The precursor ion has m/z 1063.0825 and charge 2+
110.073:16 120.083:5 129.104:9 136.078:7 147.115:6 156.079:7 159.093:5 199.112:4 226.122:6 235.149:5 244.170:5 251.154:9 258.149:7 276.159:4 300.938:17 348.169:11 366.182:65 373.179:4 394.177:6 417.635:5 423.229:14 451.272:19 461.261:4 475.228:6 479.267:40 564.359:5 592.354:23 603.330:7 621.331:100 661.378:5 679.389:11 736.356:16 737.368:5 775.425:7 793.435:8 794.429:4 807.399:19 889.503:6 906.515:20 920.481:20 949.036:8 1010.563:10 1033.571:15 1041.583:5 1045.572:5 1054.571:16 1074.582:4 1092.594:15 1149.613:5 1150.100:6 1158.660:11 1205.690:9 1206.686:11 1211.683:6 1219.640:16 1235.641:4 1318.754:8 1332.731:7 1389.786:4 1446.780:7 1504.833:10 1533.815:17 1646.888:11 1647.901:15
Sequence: LDHLLSNLWLLADPTFEK (99%)
Modifications: none
Molecular formula: C100H153N23O28
Monoisotopic mass: 2124.1255 Da
Precursor error: +11.7 ppm
Share of listed intensity explained: 83%
Bond coverage: 15 of 17
Peaks accounted for:
110.073 16 immonium H
120.083 5 immonium F
129.104 9 y1-H2O
136.078 7 n/a
147.115 6 y1
156.079 7 n/a
159.093 5 immonium W
199.112 4 PT internal
226.122 6 n/a
235.149 5 n/a
244.170 5 n/a
251.154 9 HL internal
258.149 7 y2-H2O
276.159 4 y2
300.938 17 n/a
348.169 11 b3-H2O
366.182 65 b3
373.179 4 n/a
394.177 6 n/a
417.635 5 n/a
423.229 14 y3
451.272 19 a4
461.261 4 b4-H2O
475.228 6 PTFE internal
479.267 40 b4
564.359 5 a5
592.354 23 b5
603.330 7 y5-H2O
621.331 100 y5
661.378 5 b6-H2O
679.389 11 b6
736.356 16 y6
737.368 5 n/a
775.425 7 b7-H2O
793.435 8 b7
794.429 4 n/a
807.399 19 y7
889.503 6 n/a
906.515 20 b8
920.481 20 y8
949.036 8 y16++
1010.563 10 n/a
1033.571 15 y9
1041.583 5 n/a
1045.572 5 n/a
1054.571 16 precursor-NH3++
1074.582 4 b9-H2O
1092.594 15 b9
1149.613 5 n/a
1150.100 6 n/a
1158.660 11 n/a
1205.690 9 b10
1206.686 11 b10 iso1
1211.683 6 n/a
1219.640 16 y10
1235.641 4 n/a
1318.754 8 b11
1332.731 7 y11
1389.786 4 b12
1446.780 7 y12
1504.833 10 b13
1533.815 17 y13
1646.888 11 y14
1647.901 15 y14 iso1

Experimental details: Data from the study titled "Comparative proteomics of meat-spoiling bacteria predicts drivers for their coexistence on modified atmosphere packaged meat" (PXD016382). Experimental condition: material: bacterial cells; medium: meat simulation medium; time: exponential growth phase. Cleavage enzyme: trypsin. Fragmentation by HCD; spectra measured on Q Exactive HF-X.